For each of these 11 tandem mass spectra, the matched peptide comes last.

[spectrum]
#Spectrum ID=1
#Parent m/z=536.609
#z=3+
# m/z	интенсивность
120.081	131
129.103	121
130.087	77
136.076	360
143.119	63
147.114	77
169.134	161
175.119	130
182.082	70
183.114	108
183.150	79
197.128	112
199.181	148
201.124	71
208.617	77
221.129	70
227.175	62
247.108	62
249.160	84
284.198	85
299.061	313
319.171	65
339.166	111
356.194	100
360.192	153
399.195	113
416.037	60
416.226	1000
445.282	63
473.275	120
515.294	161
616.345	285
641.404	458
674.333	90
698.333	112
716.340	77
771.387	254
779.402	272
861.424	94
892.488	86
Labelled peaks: 175.119: y1; 319.171: y3; 416.226: y4; 208.617: y4^2; 515.294: y5; 616.345: y6; 779.402: y7; 892.488: y8; 356.194: b3; 716.340: b6; 399.195: y4-NH3; 339.166: b3-NH3; 698.333: b6-H2O; 169.134: int. VP-CO; 183.114: int. TV-H2O; 197.128: int. VP; 201.124: int. TV; 136.076: Y immonium
Proposed peptide: QVQC[Carbamidomethyl]TVLYTVPSGR (confidence 90%)

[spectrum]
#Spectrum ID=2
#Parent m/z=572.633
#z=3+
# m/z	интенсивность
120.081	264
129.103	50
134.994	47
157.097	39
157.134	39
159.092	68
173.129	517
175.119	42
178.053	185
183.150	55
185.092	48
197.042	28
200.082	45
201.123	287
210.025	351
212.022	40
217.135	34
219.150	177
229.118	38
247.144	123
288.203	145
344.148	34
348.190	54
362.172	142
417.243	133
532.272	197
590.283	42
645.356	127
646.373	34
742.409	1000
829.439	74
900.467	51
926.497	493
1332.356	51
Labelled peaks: 175.119: y1; 288.203: y2; 417.243: y3; 532.272: y4; 645.356: y5; 742.409: y6; 829.439: y7; 926.497: y8; 201.123: b2; 348.190: b3; 173.129: a2; 157.097: int. PS-CO; 185.092: int. PS; 219.150: int. FV-CO; 229.118: int. DL; 247.144: int. FV; 362.172: int. FVD; 120.081: F immonium
Proposed peptide: SIFVDLDPSPIDEIR (confidence 99%)

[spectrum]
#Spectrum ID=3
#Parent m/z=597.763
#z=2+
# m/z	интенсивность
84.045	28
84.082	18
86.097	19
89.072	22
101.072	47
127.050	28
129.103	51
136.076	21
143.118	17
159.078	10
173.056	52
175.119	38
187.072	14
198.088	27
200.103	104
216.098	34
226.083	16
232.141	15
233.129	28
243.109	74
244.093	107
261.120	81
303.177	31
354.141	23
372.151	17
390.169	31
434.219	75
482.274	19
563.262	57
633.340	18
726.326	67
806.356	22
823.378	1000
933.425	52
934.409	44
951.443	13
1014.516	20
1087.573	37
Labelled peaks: 175.119: y1; 232.141: y2; 303.177: y3; 434.219: y4; 563.262: y5; 726.326: y6; 823.378: y7; 951.443: y8; 173.056: b2; 244.093: b3; 372.151: b4; 806.356: y7-NH3; 933.425: y8-H2O; 934.409: y8-NH3; 226.083: b3-H2O; 354.141: b4-H2O; 216.098: a3; 159.078: int. DA-CO; 187.072: int. DA; 200.103: int. AQ; 390.169: int. PYE; 84.045: E-H2O immonium; 101.072: Q immonium; 136.076: Y immonium
Proposed peptide: GDAQPYEMAGR (confidence 99%)

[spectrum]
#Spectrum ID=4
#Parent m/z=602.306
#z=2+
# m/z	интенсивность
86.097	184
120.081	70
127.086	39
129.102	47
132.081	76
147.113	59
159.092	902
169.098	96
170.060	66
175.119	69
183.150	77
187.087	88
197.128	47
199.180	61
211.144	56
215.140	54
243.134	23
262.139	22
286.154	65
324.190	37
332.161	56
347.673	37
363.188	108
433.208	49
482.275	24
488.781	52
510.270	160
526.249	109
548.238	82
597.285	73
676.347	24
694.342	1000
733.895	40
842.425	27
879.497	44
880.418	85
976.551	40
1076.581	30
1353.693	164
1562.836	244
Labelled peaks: 147.113: y1; 262.139: y2; 363.188: y3; 526.249: y4; 597.285: y5; 694.342: y6; 347.673: y6^2; 880.418: y7; 324.190: b3; 510.270: b4; 129.102: y1-H2O; 197.128: a2; 482.275: a4; 169.098: int. PA; 286.154: int. VW; 332.161: int. PAY; 433.208: int. PAYT; 548.238: int. PAYTD; 86.097: L/I immonium; 159.092: W immonium
Proposed peptide: [Gln->pyro-Glu]-QIVWPAYTDK (confidence 99%)

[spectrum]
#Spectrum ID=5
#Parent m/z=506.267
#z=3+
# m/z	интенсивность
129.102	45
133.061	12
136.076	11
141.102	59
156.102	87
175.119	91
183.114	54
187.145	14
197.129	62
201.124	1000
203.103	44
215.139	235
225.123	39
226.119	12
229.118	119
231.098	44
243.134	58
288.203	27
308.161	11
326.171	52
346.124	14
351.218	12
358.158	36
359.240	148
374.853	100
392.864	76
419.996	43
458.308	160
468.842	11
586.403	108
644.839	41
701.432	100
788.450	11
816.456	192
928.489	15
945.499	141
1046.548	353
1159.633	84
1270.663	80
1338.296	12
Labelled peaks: 175.119: y1; 288.203: y2; 359.240: y3; 458.308: y4; 586.403: y5; 701.432: y6; 351.218: y6^2; 816.456: y7; 945.499: y8; 1046.548: y9; 1159.633: y10; 644.839: y11^2; 229.118: b2; 358.158: b3; 1270.663: y11-H2O; 201.124: a2; 187.145: int. LT-CO; 197.129: int. LT-H2O; 203.103: int. TE-CO; 215.139: int. LT; 225.123: int. IE-H2O; 231.098: int. TE; 243.134: int. IE; 346.124: int. TED
Proposed peptide: DIELTEDDKVALR (confidence 99%)

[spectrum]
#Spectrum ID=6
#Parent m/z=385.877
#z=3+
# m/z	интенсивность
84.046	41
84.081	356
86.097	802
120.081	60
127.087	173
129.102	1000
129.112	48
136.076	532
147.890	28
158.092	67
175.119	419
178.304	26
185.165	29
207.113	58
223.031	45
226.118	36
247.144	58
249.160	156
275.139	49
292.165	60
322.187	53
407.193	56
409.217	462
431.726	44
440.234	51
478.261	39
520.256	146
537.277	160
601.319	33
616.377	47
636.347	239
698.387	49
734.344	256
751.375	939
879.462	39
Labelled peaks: 175.119: y1; 322.187: y2; 409.217: y3; 537.277: y4; 636.347: y5; 751.375: y6; 879.462: y7; 440.234: y7^2; 158.092: y1-NH3; 520.256: y4-NH3; 734.344: y6-NH3; 431.726: y7-NH3^2; 249.160: a2; 292.165: int. YK; 407.193: int. YKD; 84.046: Q-NH3 immonium; 84.081: K-NH3 immonium; 86.097: L/I immonium; 120.081: F immonium; 129.112: R immonium; 136.076: Y immonium
Proposed peptide: LYKDVQSFR (confidence 99%)

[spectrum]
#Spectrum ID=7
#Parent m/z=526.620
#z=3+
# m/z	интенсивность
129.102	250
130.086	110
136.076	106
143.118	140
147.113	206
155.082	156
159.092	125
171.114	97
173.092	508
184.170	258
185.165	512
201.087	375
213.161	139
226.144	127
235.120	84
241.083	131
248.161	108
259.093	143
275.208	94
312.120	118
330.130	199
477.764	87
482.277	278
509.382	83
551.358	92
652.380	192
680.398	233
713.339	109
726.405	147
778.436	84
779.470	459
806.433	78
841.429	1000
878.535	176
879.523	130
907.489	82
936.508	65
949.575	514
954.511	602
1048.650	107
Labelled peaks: 147.113: y1; 275.208: y2; 551.358: y4; 680.398: y5; 779.470: y6; 878.535: y7; 949.575: y8; 1048.650: y9; 201.087: b2; 330.130: b3; 129.102: y1-H2O; 130.086: y1-NH3; 312.120: b3-H2O; 173.092: a2; 136.076: Y immonium
Proposed peptide: AEEEAVAVVEYIKK (confidence 99%)

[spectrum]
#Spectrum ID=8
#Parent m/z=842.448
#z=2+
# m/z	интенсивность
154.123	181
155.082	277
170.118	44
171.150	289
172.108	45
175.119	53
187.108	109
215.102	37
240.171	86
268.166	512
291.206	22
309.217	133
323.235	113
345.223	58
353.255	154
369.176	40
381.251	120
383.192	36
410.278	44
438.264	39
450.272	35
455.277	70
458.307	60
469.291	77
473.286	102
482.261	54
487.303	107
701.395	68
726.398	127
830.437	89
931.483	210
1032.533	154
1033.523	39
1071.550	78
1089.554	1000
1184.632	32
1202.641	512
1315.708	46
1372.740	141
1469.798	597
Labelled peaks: 175.119: y1; 345.223: y3; 458.307: y4; 701.395: y6; 830.437: y7; 931.483: y8; 1032.533: y9; 1089.554: y10; 1202.641: y11; 1315.708: y12; 1372.740: y13; 1469.798: y14; 215.102: b2; 369.176: b4; 482.261: b5; 1071.550: y10-H2O; 1184.632: y11-H2O; 726.398: y14-H2O^2; 187.108: a2; 155.082: int. PG; 268.166: int. PGL; 381.251: int. PGLL
Proposed peptide: DVPGLLGTTENELGIR (confidence 99%)

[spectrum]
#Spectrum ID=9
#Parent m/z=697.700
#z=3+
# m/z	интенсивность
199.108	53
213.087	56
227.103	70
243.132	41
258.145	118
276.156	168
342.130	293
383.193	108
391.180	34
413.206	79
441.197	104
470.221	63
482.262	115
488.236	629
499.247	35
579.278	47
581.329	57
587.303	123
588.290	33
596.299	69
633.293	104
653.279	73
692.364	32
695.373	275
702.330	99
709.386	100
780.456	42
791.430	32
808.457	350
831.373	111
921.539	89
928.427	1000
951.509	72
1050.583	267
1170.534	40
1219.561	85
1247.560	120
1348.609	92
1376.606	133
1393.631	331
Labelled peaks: 276.156: y2; 391.180: y3; 488.236: y4; 587.303: y5; 702.330: y6; 831.373: y7; 928.427: y8; 482.262: b5; 581.329: b6; 695.373: b7; 808.457: b8; 921.539: b9; 1050.583: b10; 258.145: y2-H2O; 470.221: y4-H2O; 791.430: b8-NH3; 780.456: a8; 199.108: int. PE-CO; 213.087: int. PD; 227.103: int. PE; 243.132: int. LE; 342.130: int. PED; 383.193: int. PIGD; 441.197: int. PEDV; 596.299: int. PIGDVN; 653.279: int. PEDVPD
Proposed peptide: VPIGDVNLLEIPEDVPDEK (confidence 99%)

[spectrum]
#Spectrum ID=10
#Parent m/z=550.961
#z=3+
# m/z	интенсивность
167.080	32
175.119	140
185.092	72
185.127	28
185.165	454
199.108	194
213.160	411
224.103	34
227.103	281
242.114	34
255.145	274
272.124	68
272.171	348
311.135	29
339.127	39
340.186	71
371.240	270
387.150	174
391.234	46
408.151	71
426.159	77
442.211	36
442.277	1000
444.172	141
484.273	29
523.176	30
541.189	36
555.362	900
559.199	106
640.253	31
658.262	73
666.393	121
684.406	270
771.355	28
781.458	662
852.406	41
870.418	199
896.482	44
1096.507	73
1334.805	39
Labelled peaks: 175.119: y1; 272.171: y2; 371.240: y3; 442.277: y4; 555.362: y5; 684.406: y6; 781.458: y7; 391.234: y7^2; 896.482: y8; 213.160: b2; 484.273: b5; 870.418: b9; 1096.507: b11; 255.145: y2-NH3; 666.393: y6-H2O; 852.406: b9-H2O; 185.165: a2; 167.080: int. PS-H2O; 185.092: int. PS; 185.127: int. LA; 199.108: int. PE-CO; 224.103: int. GPS-H2O; 227.103: int. PE; 242.114: int. GPS; 272.124: int. VDG; 340.186: int. PEL; 387.150: int. PSSD
Proposed peptide: VLVDGPSSDPELAVPR (confidence 99%)

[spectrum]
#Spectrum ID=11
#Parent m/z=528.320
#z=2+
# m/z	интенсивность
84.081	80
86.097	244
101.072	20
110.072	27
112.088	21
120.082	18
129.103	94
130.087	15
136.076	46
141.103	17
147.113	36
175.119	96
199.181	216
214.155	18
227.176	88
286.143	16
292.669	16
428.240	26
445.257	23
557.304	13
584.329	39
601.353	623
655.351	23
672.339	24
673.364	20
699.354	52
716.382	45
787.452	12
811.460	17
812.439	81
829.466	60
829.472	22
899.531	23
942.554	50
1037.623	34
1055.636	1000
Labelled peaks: 175.119: y1; 601.353: y5; 716.382: y6; 829.466: y7; 942.554: y8; 227.176: b2; 428.240: y3-NH3; 584.329: y5-NH3; 292.669: y5-NH3^2; 699.354: y6-NH3; 811.460: y7-H2O; 812.439: y7-NH3; 199.181: a2; 1055.636: parent; 286.143: int. LDG; 86.097: L/I immonium; 112.088: R-NH3 immonium
Proposed peptide: LILDGVNRR (confidence 99%)

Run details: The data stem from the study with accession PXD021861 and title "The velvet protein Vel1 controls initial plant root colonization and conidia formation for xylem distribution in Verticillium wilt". The sample originates from Verticillium dahliae JR2. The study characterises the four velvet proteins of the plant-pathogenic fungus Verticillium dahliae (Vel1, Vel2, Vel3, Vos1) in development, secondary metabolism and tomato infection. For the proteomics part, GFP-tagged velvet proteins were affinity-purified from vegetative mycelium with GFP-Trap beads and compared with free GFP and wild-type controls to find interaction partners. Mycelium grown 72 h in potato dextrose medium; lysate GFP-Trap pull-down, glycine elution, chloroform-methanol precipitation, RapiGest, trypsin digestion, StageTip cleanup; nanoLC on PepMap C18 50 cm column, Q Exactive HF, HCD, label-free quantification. Cleaved with trypsin. Source instrument: Q Exactive HF. Where isotope peaks gave a fragment's charge, it was converted to its singly charged m/z.